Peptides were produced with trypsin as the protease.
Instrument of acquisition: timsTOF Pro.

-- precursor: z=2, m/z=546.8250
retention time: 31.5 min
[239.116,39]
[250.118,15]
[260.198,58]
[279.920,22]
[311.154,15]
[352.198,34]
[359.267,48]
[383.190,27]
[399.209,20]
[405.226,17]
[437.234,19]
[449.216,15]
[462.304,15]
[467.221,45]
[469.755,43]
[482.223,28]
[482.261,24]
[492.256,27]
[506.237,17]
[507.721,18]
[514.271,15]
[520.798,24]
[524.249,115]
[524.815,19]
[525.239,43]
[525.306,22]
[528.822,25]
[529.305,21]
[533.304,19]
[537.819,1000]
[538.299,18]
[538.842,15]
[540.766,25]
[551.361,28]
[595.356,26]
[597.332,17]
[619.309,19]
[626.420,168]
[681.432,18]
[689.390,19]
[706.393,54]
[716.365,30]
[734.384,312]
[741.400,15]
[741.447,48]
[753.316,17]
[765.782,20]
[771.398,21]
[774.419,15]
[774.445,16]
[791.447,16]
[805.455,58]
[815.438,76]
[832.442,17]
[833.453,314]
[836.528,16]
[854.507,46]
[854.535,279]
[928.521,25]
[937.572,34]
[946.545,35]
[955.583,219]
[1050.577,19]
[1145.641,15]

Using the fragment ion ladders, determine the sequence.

In neutral form, the 2+ precursor at m/z 546.8250 has a mass of 1091.635 Da.

y ions in order from the C-terminus, measured from water plus a proton (19.018):
y2 260.198: +241.180 = possibly K + L/I (order not shown)
y3 359.267: +99.069 = V
y(n) 626.420: +267.153 = residues not identified by this step
y(n) 741.447: +115.027 = D
y(n) 854.535: +113.088 = L/I
y(n) 955.583: +101.048 = T
Interval from the last y ion to the full peptide (MH+): 137.06 = H

b ions: N-terminus first, starting mass one proton (1.007):
b2 239.116: +238.109 = possibly H + T (order not shown)
b3 352.198: +113.082 = L/I
b4 467.221: +115.023 = D
b5 524.249: +57.028 = G
b7 734.384: +210.135 = possibly L/I + P (order not shown)
b8 833.453: +99.069 = V
b9 946.545: +113.092 = L/I
Subtract the last b ion from the whole peptide (MH+, less water): 128.09 = K

These singly charged ions give only part of the sequence: HTLDG<gap 210.135>VLK. L is written for L/I.

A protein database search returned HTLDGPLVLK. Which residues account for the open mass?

Gap 210.135 -> PL (210.137)
Peptide mass: 1091.634 Da (calculated).

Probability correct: 99%
Fragment assignments: [(260.198, "y2 +LK"), (359.267, "y3 +V"), (626.420, "y6 +GPL"), (741.447, "y7 +D"), (854.535, "y8 +L"), (955.583, "y9 +T"), (239.116, "b2 +HT"), (352.198, "b3 +L"), (467.221, "b4 +D"), (524.249, "b5 +G"), (311.154, "b6++ +P"), (734.384, "b7 +L"), (833.453, "b8 +V"), (946.545, "b9 +L"), (836.528, "y8-H2O"), (937.572, "y9-H2O"), (449.216, "b4-H2O"), (506.237, "b5-H2O"), (716.365, "b7-H2O"), (815.438, "b8-H2O"), (928.521, "b9-H2O"), (706.393, "a7"), (805.455, "a8"), (537.819, "parent-H2O++"), (383.190, "int(LDGP)")]